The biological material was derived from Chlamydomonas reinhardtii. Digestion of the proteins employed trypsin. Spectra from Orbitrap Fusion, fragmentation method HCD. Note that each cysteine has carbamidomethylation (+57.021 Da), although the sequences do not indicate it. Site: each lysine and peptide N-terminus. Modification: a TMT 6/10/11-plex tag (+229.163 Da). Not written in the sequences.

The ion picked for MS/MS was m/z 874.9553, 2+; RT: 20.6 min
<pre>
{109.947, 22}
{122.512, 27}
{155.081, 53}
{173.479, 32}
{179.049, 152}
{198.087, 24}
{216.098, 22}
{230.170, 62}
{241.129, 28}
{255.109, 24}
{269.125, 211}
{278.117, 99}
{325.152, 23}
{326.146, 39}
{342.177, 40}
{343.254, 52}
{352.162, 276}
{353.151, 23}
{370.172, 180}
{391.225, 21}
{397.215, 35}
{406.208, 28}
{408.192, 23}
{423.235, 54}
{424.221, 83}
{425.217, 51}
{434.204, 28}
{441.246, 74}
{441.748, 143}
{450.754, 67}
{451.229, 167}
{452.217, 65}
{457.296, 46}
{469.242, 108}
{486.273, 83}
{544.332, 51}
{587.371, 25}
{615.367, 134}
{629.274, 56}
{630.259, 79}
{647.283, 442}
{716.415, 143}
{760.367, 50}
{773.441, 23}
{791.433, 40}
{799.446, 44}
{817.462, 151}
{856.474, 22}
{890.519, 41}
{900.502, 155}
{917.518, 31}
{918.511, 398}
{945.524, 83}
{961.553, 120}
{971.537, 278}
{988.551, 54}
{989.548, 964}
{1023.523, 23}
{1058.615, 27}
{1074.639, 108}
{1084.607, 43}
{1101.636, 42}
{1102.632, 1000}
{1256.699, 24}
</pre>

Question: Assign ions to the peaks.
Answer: 179.049 y1 +C, 278.117 y2 +V, 647.283 y6, 760.367 y7 +L, 343.254 b1 +I, 457.296 b2 +N, 544.332 b3 +S, 615.367 b4 +A, 716.415 b5 +T, 817.462 b6 +T, 918.511 b7 +T, 989.548 b8 +A, 1102.632 b9 +L, 1256.699 b11 +PG, 629.274 y6-H2O, 630.259 y6-NH3, 799.446 b6-H2O, 900.502 b7-H2O, 971.537 b8-H2O, 587.371 a4, 890.519 a7, 961.553 a8, 1074.639 a9, 155.081 PG internal, 198.087 NT-H2O internal, 216.098 NT internal, 269.125 PGN internal, 370.172 PGNT internal, 469.242 PGNTV internal, 230.170 intact tag

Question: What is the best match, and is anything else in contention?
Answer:
1. INSATTTALPGNTVC | almost certain

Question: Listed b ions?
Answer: b1, b2, b3, b4, b5, b6, b7, b8, b9 and b11.